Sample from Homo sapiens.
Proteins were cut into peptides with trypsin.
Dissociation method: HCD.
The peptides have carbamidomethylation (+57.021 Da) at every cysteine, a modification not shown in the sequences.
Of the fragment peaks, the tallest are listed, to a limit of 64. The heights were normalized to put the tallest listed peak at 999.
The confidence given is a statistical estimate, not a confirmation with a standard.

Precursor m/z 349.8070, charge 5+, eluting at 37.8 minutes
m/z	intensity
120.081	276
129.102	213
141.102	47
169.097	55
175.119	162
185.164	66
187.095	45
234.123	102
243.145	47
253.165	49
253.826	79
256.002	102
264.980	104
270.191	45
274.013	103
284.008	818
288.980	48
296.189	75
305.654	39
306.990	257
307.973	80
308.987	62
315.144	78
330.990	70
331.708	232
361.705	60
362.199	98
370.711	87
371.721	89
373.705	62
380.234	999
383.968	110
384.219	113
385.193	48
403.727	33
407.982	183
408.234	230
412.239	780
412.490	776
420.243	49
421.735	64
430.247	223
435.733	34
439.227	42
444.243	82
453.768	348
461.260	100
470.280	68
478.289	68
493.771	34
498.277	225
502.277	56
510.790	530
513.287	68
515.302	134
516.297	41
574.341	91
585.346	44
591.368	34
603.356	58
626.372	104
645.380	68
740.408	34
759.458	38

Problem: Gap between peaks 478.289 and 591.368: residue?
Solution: Peak-to-peak difference 113.079; matches leucine or isoleucine (L/I), residue mass 113.084.

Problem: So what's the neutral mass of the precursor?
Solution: It comes to 1743.999 Da, via (m/z − 1.00728) × 5.

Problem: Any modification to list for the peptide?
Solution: No modification to report.

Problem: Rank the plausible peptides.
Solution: VLRNGGKNFPAIFRR
Confidence: 0.99

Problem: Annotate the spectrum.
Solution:
175.119 → y1
478.289 → y3
591.368 → y4
296.189 → y4(2+)
331.708 → y5(2+)
759.458 → y6
380.234 → y6(2+)
253.826 → y6(3+)
453.768 → y7(2+)
510.790 → y8(2+)
420.243 → b8(2+)
461.260 → y3-NH3
574.341 → y4-NH3
645.380 → y5-NH3
371.721 → y6-NH3(2+)
502.277 → y8-NH3(2+)
185.164 → a2
243.145 → int. GGK
385.193 → int. RNGG
585.346 → int. PAIFR
120.081 → immonium F